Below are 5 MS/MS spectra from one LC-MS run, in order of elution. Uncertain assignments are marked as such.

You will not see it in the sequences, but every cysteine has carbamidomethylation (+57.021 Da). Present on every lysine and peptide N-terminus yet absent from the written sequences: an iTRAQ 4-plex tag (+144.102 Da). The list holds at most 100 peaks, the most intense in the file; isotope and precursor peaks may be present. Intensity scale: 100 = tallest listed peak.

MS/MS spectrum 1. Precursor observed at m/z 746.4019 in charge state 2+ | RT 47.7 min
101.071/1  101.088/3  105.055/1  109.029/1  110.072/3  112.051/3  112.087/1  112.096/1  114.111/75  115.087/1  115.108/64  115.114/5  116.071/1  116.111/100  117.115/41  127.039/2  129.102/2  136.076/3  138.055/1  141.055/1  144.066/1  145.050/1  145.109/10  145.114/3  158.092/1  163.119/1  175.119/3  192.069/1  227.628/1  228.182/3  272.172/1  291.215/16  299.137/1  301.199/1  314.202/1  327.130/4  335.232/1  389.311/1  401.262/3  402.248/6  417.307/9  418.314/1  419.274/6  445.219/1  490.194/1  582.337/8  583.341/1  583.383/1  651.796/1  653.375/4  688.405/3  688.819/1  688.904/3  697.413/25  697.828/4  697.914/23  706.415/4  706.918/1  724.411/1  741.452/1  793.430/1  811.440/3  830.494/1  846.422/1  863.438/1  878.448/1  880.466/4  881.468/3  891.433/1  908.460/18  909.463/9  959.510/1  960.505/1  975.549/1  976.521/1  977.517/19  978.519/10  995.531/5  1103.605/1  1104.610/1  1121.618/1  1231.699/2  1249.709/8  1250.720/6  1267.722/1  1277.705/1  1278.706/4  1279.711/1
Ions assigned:
291.215	y1+ +K
419.274	y2+ +Q
582.337	y3+ +Y
653.375	y4+ +A
724.411	y5+ +A
811.440	y6+ +S
417.307	b1+ +K
401.262	y2-H2O+
402.248	y2-NH3+
793.430	y6-H2O+
880.466	y7-H3PO4+
977.517	y8-H3PO4+
583.383	b3-H3PO4+
741.452	b5-H3PO4+
975.549	b7-H3PO4+
1103.605	b8-H3PO4+
389.311	a1+
697.413	precursor-H3PO4++
101.071	imm(Q)
136.076	imm(Y)
145.109	whole tag
114.111	tag reporter
115.108	tag reporter
115.114	tag reporter
116.111	tag reporter
117.115	tag reporter
418.314	b1+ 13C
583.341	y3+ 13C
697.914	precursor-H3PO4++ 13C
881.468	y7-H3PO4+ 13C
978.519	y8-H3PO4+ 13C
1104.610	b8-H3PO4+ 13C
ID: KPS[Phospho]SAAYQK (favoured); else KPSS[Phospho]AAYQK (outside chance)
These differ only in where the modification sits.
Measured neutral mass: 1490.789 Da

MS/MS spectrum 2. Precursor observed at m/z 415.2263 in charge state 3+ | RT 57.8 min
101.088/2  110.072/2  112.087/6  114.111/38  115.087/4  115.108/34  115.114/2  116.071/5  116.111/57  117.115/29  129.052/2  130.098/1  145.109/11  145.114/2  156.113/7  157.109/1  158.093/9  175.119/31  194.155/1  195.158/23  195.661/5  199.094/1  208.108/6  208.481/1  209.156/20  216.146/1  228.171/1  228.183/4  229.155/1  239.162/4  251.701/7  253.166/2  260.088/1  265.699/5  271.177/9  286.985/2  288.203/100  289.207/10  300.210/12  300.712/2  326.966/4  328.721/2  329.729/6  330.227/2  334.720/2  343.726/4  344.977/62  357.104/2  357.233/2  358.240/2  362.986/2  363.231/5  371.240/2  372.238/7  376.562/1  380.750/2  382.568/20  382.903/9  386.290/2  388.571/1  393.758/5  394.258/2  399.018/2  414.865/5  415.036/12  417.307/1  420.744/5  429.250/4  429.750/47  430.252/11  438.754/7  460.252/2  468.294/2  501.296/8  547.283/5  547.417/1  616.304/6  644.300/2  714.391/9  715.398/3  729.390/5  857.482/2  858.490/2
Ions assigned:
175.119	y1+ +R
288.203	y2+ +L
460.252	y4+ +GD
547.283	y5+ +S
417.307	b1+ +K
209.156	b1++
265.699	b2++ +L
157.109	y1-H2O+
158.093	y1-NH3+
271.177	y2-NH3+
616.304	y6-H3PO4+
729.390	y7-H3PO4+
300.210	b3-H3PO4++
343.726	b4-H3PO4++
372.238	b5-H3PO4++
429.750	b6-H3PO4++
382.568	precursor-H3PO4+++
260.088	internal SGD
112.087	imm(R-NH3)
145.109	whole tag
114.111	tag reporter
115.108	tag reporter
115.114	tag reporter
116.111	tag reporter
117.115	tag reporter
289.207	y2+ 13C
300.712	b3-H3PO4++ 13C
382.903	precursor-H3PO4+++ 13C
430.252	b6-H3PO4++ 13C
ID: KLS[Phospho]SGDLR (secure)
Modified residues: phosphorylation on S3 | Molecular formula: C44[13C]6H91N14[15N]2O18P | Cleavages seen: 6 of 7 | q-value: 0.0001 | Measured neutral mass: 1242.657 Da

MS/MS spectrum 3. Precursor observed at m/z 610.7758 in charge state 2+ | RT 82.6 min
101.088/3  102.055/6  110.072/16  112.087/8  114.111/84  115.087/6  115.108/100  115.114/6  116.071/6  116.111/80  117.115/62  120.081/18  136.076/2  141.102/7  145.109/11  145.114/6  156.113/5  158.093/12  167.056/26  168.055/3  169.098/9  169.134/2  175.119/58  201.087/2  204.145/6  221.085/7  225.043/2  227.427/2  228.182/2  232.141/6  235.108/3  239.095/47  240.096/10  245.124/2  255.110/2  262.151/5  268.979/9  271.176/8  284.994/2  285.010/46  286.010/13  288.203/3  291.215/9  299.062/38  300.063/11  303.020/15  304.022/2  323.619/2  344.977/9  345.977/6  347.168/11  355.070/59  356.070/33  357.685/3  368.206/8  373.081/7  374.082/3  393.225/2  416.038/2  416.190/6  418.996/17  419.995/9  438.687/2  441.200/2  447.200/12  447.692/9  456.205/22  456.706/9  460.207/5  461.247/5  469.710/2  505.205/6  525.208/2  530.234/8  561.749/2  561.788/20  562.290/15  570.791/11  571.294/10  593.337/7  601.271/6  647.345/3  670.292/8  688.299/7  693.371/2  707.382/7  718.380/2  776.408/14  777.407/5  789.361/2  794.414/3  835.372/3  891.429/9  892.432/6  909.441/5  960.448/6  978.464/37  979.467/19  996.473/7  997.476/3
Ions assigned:
175.119	y1+ +R
288.203	y2+ +L
593.337	y5+ +ASF
707.382	y6+ +N
232.141	b1+ +S
347.168	b2+ +D
158.093	y1-NH3+
271.176	y2-NH3+
776.408	y7-H3PO4+
891.429	y8-H3PO4+
416.190	b3-H3PO4+
530.234	b4-H3PO4+
601.271	b5-H3PO4+
688.299	b6-H3PO4+
835.372	b7-H3PO4+
204.145	a1+
561.788	precursor-H3PO4++
112.087	imm(R-NH3)
120.081	imm(F)
145.109	whole tag
114.111	tag reporter
115.108	tag reporter
115.114	tag reporter
116.111	tag reporter
117.115	tag reporter
562.290	precursor-H3PO4++ 13C
777.407	y7-H3PO4+ 13C
892.432	y8-H3PO4+ 13C
ID: SDS[Phospho]NASFLR (secure)
Modified residues: phosphorylation on S3 | Molecular formula: C45[13C]3H78N14[15N]O20P | Cleavages seen: 6 of 8 | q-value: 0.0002 | Measured neutral mass: 1219.537 Da

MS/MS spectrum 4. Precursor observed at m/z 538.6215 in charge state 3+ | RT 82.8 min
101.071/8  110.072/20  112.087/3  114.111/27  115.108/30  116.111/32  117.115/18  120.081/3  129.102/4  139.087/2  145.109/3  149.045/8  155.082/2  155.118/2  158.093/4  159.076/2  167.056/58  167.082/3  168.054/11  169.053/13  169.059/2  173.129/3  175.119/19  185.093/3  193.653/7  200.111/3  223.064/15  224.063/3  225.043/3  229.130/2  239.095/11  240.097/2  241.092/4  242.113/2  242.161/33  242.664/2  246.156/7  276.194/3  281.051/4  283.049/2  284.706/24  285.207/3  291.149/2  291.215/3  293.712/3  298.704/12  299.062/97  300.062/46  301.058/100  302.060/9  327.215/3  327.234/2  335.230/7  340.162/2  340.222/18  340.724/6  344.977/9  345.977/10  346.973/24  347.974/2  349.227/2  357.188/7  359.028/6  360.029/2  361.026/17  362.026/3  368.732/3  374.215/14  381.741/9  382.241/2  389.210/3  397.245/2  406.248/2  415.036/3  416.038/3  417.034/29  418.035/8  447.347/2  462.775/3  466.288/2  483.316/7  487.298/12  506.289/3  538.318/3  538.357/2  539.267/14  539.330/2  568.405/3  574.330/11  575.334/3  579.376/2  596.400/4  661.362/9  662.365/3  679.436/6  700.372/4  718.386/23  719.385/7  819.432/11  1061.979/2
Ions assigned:
175.119	y1+ +R
246.156	y2+ +A
374.215	y3+ +Q
487.298	y4+ +I
574.330	y5+ +S
661.362	y6+ +S
718.386	y7+ +G
819.432	y8+ +T
291.149	b3++ +RLS[Phospho]
158.093	y1-NH3+
229.130	y2-NH3+
357.188	y3-NH3+
700.372	y7-H2O+
483.316	b3-H3PO4+
242.161	b3-H3PO4++
596.400	b4-H3PO4+
298.704	b4-H3PO4++
349.227	b5-H3PO4++
389.210	b5-H2O++
101.071	imm(Q)
112.087	imm(R-NH3)
145.109	whole tag
114.111	tag reporter
115.108	tag reporter
116.111	tag reporter
117.115	tag reporter
242.664	b3-H3PO4++ 13C
575.334	y5+ 13C
662.365	y6+ 13C
719.385	y7+ 13C
ID: RLS[Phospho]LTTGSSIQAR (secure)
Modified residues: phosphorylation on S3 | Molecular formula: C61[13C]3H117N21[15N]O24P | Cleavages seen: 9 of 12 | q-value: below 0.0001 | Measured neutral mass: 1612.843 Da

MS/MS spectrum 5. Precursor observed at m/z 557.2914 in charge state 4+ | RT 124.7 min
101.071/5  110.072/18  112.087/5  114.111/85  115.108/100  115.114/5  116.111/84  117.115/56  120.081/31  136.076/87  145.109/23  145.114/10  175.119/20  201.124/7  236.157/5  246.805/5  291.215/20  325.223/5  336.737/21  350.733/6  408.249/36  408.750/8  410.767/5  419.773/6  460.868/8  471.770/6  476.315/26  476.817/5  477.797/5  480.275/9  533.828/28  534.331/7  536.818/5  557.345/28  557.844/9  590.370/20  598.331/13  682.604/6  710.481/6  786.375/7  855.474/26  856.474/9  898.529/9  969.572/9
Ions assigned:
291.215	y1+ +K
710.481	y3+ +FK
419.773	y4++ +Q
476.315	y5++ +L
533.828	y6++ +D
590.370	y7++ +I
786.375	b7-H3PO4+
101.071	imm(Q)
120.081	imm(F)
136.076	imm(Y)
145.109	whole tag
114.111	tag reporter
115.108	tag reporter
115.114	tag reporter
116.111	tag reporter
117.115	tag reporter
476.817	y5++ 13C
534.331	y6++ 13C
ID: LAS[Phospho]TDDGYIDLQFKK (uncertain); else LAST[Phospho]DDGYIDLQFKK (outside chance); else LASTDDGY[Phospho]IDLQFKK (outside chance)
These differ only in where the modification sits.
Measured neutral mass: 2225.136 Da

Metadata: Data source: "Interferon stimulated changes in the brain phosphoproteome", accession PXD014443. The sample comes from Mus musculus. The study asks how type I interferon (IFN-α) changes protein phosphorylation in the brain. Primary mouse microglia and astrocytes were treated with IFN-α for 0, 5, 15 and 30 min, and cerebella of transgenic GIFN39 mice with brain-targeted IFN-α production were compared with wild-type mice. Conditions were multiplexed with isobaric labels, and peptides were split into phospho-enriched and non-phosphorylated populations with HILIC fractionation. Sample conditions: material: primary astrocytes; extract: singly phosphorylated peptides; fraction: 2. Proteolytic enzyme: trypsin. Acquired on Q Exactive.